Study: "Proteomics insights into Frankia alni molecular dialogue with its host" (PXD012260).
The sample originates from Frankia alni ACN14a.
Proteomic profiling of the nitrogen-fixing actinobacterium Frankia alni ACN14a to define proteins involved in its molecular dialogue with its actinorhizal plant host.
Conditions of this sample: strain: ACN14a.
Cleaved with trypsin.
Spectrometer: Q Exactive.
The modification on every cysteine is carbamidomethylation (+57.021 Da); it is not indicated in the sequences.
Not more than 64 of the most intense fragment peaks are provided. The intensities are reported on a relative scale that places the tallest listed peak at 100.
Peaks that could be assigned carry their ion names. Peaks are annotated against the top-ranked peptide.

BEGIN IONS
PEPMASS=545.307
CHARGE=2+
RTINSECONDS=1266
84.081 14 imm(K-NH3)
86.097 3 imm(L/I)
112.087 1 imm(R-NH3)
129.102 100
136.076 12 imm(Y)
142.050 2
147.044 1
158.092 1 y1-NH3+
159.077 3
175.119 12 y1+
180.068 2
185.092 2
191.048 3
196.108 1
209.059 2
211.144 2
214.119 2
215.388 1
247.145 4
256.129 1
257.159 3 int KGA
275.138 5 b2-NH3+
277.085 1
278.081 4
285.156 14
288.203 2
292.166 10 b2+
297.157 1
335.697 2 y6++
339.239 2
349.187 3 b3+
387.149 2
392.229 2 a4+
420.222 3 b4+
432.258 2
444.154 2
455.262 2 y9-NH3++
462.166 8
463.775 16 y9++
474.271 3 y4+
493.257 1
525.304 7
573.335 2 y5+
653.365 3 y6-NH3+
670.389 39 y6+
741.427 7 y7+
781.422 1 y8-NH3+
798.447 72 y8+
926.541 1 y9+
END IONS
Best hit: YKGAPVGLER
Confidence: 0.99
Explained intensity: 56% | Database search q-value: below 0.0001 | From protein: NAD/mycothiol-dependent formaldehyde dehydrogenase (MD-FALDH) (FRAAL2245, Q0RNJ4) | Protein positions: 4-13 | Species: Frankia alni | Neutral mass: 1088.599 Da